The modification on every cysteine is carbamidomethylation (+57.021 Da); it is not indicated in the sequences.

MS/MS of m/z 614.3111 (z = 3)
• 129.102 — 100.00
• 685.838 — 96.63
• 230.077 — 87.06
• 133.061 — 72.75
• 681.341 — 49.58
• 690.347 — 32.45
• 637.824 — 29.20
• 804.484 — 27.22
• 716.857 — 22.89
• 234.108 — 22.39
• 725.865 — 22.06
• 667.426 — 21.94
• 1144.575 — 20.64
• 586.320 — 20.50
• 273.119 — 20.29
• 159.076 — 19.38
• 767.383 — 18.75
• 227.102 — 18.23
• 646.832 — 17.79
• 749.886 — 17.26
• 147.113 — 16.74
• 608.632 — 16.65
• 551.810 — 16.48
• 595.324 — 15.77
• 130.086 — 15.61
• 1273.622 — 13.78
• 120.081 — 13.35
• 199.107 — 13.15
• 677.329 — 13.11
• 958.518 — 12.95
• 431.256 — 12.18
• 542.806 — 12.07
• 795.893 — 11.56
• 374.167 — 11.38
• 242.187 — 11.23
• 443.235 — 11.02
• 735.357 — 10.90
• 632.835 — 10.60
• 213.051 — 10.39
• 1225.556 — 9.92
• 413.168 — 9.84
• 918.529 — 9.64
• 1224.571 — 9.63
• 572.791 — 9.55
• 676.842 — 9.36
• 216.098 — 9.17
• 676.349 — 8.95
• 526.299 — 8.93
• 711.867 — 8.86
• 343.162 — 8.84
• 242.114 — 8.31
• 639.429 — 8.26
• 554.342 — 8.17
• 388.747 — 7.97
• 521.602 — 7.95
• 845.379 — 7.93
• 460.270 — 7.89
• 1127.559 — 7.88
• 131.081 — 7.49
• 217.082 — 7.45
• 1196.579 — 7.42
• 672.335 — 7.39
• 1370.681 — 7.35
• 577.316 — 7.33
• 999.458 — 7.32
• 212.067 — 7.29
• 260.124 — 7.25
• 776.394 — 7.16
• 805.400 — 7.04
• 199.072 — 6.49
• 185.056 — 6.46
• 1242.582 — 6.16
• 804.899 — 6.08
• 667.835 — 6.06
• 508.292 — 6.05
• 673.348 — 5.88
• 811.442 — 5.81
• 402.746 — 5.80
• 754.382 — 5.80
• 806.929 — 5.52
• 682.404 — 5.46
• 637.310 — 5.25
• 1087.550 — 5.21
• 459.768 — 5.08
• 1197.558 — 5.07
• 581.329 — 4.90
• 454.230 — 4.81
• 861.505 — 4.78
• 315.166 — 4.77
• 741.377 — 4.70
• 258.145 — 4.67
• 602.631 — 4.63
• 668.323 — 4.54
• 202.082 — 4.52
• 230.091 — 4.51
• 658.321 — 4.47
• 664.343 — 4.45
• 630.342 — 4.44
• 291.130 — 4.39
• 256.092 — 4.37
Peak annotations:
  147.113 y1
  526.299 y5
  682.404 y6
  811.442 y7
  958.518 y8
  1087.550 y9
  1144.575 y10
  572.791 y10++
  1273.622 y11
  637.310 y11++
  1370.681 y12
  685.838 y12++
  749.886 y13++
  230.077 b2
  343.162 b3
  754.382 b7
  658.321 b11++
  735.357 b13++
  129.102 y1-H2O
  130.086 y1-NH3
  258.145 y2-NH3
  1127.559 y10-NH3
  676.842 y12-H2O++
  677.329 y12-NH3++
  741.377 y13-NH3++
  212.067 b2-H2O
  213.051 b2-NH3
  454.230 b4-NH3
  202.082 a2
  315.166 a3
  608.632 p-NH3+++
  413.168 int PEGE
  120.081 immonium F
Putative peptide: DNLKPEGEFERPGPQK
Probability: 99%
Mods: none; Explained intensity: 41%; Protein match: Titin isoform X1 (LOC113495447, A0A7E5VNR1); Species: Trichoplusia ni

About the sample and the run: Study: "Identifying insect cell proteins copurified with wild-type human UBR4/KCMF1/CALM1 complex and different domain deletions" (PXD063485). The specimen is from Trichoplusia ni. Conditions of this sample: strain: High Five cells; material: purified recombinant human UBR4/KCMF1/CALM1 complex with copurified insect proteins; extract: HisTrap affinity and size-exclusion purification. The peptides come from proteins digested with trypsin. Tandem mass spectra were obtained on Orbitrap Exploris 480 by means of HCD fragmentation.